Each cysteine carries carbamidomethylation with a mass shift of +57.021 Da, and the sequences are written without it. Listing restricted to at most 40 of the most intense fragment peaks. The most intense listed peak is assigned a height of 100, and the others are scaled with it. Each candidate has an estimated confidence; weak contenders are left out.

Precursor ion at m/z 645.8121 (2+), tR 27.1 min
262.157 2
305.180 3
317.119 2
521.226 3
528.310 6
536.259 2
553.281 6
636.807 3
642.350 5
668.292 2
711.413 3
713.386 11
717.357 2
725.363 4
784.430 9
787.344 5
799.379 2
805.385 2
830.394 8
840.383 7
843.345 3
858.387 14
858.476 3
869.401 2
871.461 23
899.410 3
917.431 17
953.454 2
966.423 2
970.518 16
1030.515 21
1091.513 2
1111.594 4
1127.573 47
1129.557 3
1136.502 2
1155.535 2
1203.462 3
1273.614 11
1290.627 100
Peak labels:
305.18: y3
830.39: y7
917.43: y8
1030.52: y9
1127.57: y10
636.81: p-H2O(2+)
1290.63: p
Peptide call: YPLSNYTFGTK, probability 0.99
Modifications: none
Molecular formula: C61H87N13O18
Intensity explained: 54%
Bond coverage: 5 of 10
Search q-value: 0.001
Protein: Cleavage and polyadenylation specificity factor subunit 5 (PDIGIT_LOCUS2685, A0A9W4XF71)
Residues: 32-42
Protein's organism: Periconia digitata
Neutral mass: 1289.610 Da
Termini: one end was not made by the enzyme
Order not fixed by the main ion series: N5-F8, G9-K11

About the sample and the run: Taxonomy: Periconia digitata. Peptides were produced with trypsin as the protease. Data acquired on timsTOF Pro.